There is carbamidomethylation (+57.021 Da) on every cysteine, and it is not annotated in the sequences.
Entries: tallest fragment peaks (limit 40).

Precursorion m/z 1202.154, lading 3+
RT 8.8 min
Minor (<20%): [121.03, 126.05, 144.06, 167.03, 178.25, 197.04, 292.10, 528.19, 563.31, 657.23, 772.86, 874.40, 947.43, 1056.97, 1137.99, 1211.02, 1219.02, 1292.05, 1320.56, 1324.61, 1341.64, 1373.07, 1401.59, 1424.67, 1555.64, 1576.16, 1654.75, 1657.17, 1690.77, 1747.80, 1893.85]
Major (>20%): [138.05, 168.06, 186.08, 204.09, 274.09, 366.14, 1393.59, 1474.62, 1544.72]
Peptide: unidentified
Neutral mass: 3603.440 Da

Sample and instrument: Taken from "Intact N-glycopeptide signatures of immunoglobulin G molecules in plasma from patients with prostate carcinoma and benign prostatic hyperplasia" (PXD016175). Sample conditions: organism: Homo sapiens; material: blood plasma, purified IgG; clinical group: benign prostatic hyperplasia; extract: HILIC N-glycopeptide enrichment. Enzymatic digestion was performed using trypsin. Acquisition details: instrument Orbitrap Fusion Lumos, fragmentation HCD.